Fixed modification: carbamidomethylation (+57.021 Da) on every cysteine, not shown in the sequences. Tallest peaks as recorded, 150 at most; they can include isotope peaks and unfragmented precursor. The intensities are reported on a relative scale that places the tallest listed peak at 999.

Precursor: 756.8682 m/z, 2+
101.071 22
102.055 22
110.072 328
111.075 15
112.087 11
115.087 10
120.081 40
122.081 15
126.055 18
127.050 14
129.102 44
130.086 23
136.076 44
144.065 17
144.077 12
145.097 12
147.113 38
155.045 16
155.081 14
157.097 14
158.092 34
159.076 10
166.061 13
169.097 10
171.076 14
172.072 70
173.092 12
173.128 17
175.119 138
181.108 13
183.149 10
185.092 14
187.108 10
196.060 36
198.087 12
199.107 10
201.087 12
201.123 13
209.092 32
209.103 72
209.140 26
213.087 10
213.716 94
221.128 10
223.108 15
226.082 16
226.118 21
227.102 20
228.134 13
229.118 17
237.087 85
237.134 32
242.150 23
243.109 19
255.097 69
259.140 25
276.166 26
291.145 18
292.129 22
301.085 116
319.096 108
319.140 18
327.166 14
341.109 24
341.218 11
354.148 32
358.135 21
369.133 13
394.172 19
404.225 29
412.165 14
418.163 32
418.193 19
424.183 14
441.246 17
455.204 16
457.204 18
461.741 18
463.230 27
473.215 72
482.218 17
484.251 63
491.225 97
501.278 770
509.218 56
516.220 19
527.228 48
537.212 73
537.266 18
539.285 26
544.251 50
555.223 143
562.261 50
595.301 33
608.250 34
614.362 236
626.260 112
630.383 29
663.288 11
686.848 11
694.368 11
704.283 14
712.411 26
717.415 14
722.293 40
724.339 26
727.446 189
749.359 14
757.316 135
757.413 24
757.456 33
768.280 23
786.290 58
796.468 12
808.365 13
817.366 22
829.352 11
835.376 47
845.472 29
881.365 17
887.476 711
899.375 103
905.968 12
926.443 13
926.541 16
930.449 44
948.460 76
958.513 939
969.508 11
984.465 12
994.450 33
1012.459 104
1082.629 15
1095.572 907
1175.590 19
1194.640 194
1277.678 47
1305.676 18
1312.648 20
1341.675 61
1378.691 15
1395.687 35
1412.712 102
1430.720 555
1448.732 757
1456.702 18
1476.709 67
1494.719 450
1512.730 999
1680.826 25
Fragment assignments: immonium E (102.055), immonium H (110.072), immonium H iso1 (111.075), immonium R-NH3 (112.087), a1 (144.065), int AT-CO (145.097), int PG (155.081), y1-NH3 (158.092), int AT (173.092), y1 (175.119), int HA-CO (181.108), int HA (209.103), int VH-CO (209.140), int PGA (226.118), int VH (237.134), b2-CH4SO (255.097), y2-NH3 (259.140), y2 (276.166), b2-H2O (301.085), b2 (319.096), int PGAT (327.166), int HAC (369.133), y4 (404.225), b3 (418.163), int M[+15.9949]VHA (455.204), int HACL (482.218), y5-NH3 (484.251), b4-CH4SO (491.225), y5 (501.278), a4 (527.228), b4-H2O (537.212), y10-H2O 2+ (539.285), b4 (555.223), b5-CH4SO (562.261), b5-H2O (608.250), y6 (614.362), b5 (626.260), b6-CH4SO (722.293), y7 (727.446), b6-H2O (768.280), b6 (786.290), b7-CH4SO (835.376), b7-H2O (881.365), y8 (887.476), b7 (899.375), b8-CH4SO (948.460), y9 (958.513), a8 (984.465), b8-H2O (994.450), b8 (1012.459), y10 (1095.572), y11 (1194.640), y12-CH4SO (1277.678), y12 (1341.675), p (1512.730)
Proposed peptide: [+42.0106]-EM[+15.9949]VHACLLPGATR, 70%

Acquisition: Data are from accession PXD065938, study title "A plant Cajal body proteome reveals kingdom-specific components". Species of origin: Nicotiana benthamiana. Conditions of this sample: material: leaf; extract: streptavidin-enriched biotinylated proteins; treatment: biotin labelling; method: Q Exactive HF, top7; pooled peak list. Protease used: trypsin. Charge deconvolution was applied to those fragments whose charge was readable.